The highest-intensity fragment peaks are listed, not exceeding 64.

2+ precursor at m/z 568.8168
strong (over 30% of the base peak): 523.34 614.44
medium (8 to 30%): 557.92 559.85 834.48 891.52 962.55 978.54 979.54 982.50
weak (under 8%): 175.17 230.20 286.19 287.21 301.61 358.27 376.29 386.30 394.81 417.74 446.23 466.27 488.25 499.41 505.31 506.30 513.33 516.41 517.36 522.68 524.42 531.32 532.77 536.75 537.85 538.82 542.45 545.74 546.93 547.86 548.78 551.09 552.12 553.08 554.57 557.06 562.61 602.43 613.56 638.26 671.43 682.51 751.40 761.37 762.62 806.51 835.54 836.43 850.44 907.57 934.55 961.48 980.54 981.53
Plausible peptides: {"(tmt)-GVLDGYGAR": "99%"}
Mass error: +0.2 ppm
Bond coverage: 8 of 8
Precursor neutral mass: 1135.619 Da
Matched peaks: y1 (175.17); y3-NH3 (286.19); b1 (287.21); a2 (358.27); y7++ (376.29); b2 (386.30); b3 (499.41); y5-H2O (505.31); y5-NH3 (506.30); y5 (523.34); y5 M+1 (524.42); precursor-H2O++ (559.85); b4 (614.44); y6 (638.26); b5 (671.43); y7 (751.40); a6 (806.51); b6 (834.48); b6 M+1 (835.54); y8 (850.44); b7 (891.52); b8 (962.55)

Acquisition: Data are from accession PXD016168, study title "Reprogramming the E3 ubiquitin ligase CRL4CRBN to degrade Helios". Source species: Homo sapiens. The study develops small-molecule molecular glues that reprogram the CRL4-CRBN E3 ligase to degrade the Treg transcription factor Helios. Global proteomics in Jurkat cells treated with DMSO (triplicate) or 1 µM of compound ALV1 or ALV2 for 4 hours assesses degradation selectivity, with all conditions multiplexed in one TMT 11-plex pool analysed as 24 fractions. Recorded for this sample: run type: fraction series; strain: Jurkat; material: cells; health: T-cell acute lymphoblastic leukemia cell line; time: 4 hours; tmt channels: vehicle (DMSO) x3, ALV1 1 µM, ALV2 1 µM; fraction: 10. Protein cleavage by trypsin. Acquisition details: instrument Orbitrap Fusion Lumos, fragmentation CID. Expect fragment mass errors of up to 0.5 m/z.